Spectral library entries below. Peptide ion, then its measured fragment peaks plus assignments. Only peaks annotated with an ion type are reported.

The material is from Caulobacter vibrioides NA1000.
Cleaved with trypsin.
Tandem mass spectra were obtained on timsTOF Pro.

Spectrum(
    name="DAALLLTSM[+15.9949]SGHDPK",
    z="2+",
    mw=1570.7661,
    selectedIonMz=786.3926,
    peaks=[(244.162, 8, "y2"), (258.106, 15, "b3"), (359.186, 5, "y3"), (371.194, 18, "b4"), (484.275, 16, "b5"), (496.252, 6, "y4"), (544.762, 4, "y10^2"), (597.358, 13, "b6"), (625.837, 5, "y12-64^2"), (640.303, 12, "y6"), (657.840, 5, "y12^2"), (698.407, 7, "b7"), (777.887, 10, "p-17^2"), (874.370, 24, "y8"), (975.421, 25, "y9"), (1071.463, 4, "y10-17"), (1088.500, 42, "y10"), (1201.590, 31, "y11"), (1328.618, 13, "b13"), (1329.614, 13, "b13 isotope"), (1571.773, 100, "p")]
)
Assignment confidence: 99%

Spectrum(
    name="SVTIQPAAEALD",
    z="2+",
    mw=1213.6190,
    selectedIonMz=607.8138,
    peaks=[(247.126, 17, "y2"), (288.151, 19, "b3"), (440.207, 12, "PAAEA internal"), (553.295, 33, "PAAEAL internal"), (686.331, 100, "y7"), (697.374, 13, "b7"), (768.421, 20, "b8"), (879.454, 12, "b9-18"), (897.474, 18, "b9"), (950.494, 19, "b10-18"), (951.470, 18, "b10-17"), (968.487, 11, "b10")]
)
Assignment confidence: 99%

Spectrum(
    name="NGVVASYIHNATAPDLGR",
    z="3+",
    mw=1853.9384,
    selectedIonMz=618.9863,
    peaks=[(243.145, 2, "a3"), (271.137, 15, "b3"), (345.224, 5, "y3"), (352.199, 1, "b4-18"), (353.186, 1, "b4-17"), (370.208, 3, "b4"), (471.240, 2, "b9^2"), (519.258, 1, "b10-18^2"), (519.764, 1, "b10-18^2 isotope"), (557.300, 11, "y5"), (574.302, 2, "y11-17^2"), (582.813, 4, "y11^2"), (612.983, 2, "p-18^3"), (628.343, 6, "y6"), (640.814, 1, "b13-18^2"), (664.336, 6, "y12^2"), (729.389, 10, "y7"), (800.426, 4, "y8"), (833.444, 2, "y16-18^2"), (870.962, 2, "y17^2"), (914.469, 9, "y9"), (1033.521, 5, "y10-18"), (1051.527, 25, "y10"), (1396.694, 2, "y13-18"), (1414.706, 20, "y13"), (1467.730, 5, "y14-18"), (1485.740, 46, "y14"), (1566.795, 14, "y15-18"), (1584.813, 100, "y15"), (1683.871, 11, "y16")]
)
Assignment confidence: 99%

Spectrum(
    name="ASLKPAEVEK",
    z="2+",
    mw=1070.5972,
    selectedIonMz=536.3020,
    peaks=[(400.256, 6, "b4"), (504.275, 7, "y4"), (527.304, 11, "p-18^2"), (672.358, 51, "y6"), (697.391, 6, "b7"), (796.458, 21, "b8"), (800.458, 4, "y7"), (1071.611, 100, "p")]
)
Assignment confidence: 99%

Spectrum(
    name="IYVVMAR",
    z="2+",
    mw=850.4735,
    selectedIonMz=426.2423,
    peaks=[(229.126, 10, "y2-17"), (249.156, 27, "a2"), (277.152, 5, "b2"), (377.196, 3, "y3"), (476.264, 32, "y4"), (575.328, 100, "y5"), (721.367, 4, "y6-17"), (738.395, 68, "y6")]
)
Assignment confidence: 98%

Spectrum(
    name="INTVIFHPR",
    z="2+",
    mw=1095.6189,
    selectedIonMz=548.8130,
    peaks=[(211.107, 6, "b2-17"), (228.135, 8, "b2"), (311.170, 13, "b3-18"), (329.178, 10, "b3"), (335.192, 4, "y5^2"), (384.729, 6, "y6^2"), (392.202, 6, "y3-17"), (409.232, 11, "y3"), (411.231, 4, "b4-17"), (426.244, 9, "y7-18^2"), (428.246, 6, "b4"), (435.255, 11, "y7^2"), (483.762, 4, "y8-17^2"), (492.275, 8, "y8^2"), (556.298, 58, "y4"), (669.382, 100, "y5"), (688.400, 4, "b6"), (768.448, 43, "y6"), (825.457, 5, "b7"), (851.478, 5, "y7-18"), (869.499, 47, "y7"), (966.531, 9, "y8-17"), (983.543, 7, "y8")]
)
Assignment confidence: 99%